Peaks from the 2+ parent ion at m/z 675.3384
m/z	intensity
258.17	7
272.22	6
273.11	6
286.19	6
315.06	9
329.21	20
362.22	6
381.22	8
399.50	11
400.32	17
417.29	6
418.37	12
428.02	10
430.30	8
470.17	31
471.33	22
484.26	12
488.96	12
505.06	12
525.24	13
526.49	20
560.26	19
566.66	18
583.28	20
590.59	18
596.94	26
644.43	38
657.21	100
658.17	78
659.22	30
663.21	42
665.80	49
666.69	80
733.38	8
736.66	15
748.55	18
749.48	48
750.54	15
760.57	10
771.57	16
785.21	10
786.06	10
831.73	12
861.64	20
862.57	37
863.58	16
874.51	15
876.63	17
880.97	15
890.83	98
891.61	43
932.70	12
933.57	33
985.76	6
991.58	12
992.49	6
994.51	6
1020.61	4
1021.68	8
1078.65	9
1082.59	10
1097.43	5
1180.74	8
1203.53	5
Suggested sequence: ESSLALN[Deamidated]YAAGPR
Reliability: near certain, 98%
Could also be: none
Molecular formula: C58H92N16O21; Calculated monoisotopic mass: 1348.6623 Da; Mass error: -0.0 ppm; Matched intensity: 25%; Bonds covered: 7 of 12; Organism: Homo sapiens
Peak identities: y2 (272.22) | b3-H2O (286.19) | y3 (329.21) | y4 (400.32) | b4 (417.29) | y5 (471.33) | prec-H2O++ (666.69) | y7 (749.48) | y7 M+1 (750.54) | y8 (862.57) | y8 M+1 (863.58) | y9 (933.57) | b10 (1021.68) | b11 (1078.65) | y12-NH3 (1203.53)

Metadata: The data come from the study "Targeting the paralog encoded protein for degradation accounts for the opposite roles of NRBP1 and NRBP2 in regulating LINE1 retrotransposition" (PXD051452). This one is from Homo sapiens. Sample conditions: strain: MCF-7; material: cells; extract: immunoprecipitate, in-gel trypsin digest. The protease used was trypsin. The fragment scans are low resolution (about ±0.5 m/z).